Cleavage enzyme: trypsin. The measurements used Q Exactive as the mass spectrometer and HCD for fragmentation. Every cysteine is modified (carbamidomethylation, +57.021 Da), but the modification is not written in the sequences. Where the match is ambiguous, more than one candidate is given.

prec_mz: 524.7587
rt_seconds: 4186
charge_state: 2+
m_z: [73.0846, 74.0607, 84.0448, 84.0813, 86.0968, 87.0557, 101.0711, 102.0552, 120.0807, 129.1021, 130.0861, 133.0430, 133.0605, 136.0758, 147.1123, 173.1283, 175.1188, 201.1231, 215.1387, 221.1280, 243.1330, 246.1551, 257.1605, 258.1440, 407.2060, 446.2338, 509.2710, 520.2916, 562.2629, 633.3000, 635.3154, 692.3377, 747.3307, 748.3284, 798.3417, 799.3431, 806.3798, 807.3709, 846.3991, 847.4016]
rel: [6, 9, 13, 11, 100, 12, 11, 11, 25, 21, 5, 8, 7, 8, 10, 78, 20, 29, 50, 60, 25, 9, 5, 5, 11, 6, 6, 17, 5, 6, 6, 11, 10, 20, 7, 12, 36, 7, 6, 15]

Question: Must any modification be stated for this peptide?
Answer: None to report.

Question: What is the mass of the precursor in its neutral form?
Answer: 1047.503 Da. Working: subtract the proton mass 1.00728 from the m/z, then multiply by 2.

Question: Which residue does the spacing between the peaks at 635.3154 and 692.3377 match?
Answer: Difference 57.0223, in line with glycine (G) (residue mass 57.0215).

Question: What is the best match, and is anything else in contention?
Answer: LENGEISMR - almost certain

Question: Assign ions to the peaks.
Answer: y1 +R = 175.1188, y5 = 635.3154, y6 +G = 692.3377, y7 +N = 806.3798, b2 +LE = 243.1330, a2 = 215.1387, imm. E-H2O = 84.0448, imm. L/I = 86.0968, imm. N = 87.0557, imm. E = 102.0552

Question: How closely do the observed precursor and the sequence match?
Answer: The calculated m/z equals 524.7582; accordingly, the error equals +0.9 ppm.

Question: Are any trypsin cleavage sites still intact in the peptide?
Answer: No, none.

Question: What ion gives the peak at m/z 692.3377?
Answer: The ion y6 gives the peak at m/z 692.3377; it corresponds to the last 6 residues (GEISMR), charge 1+.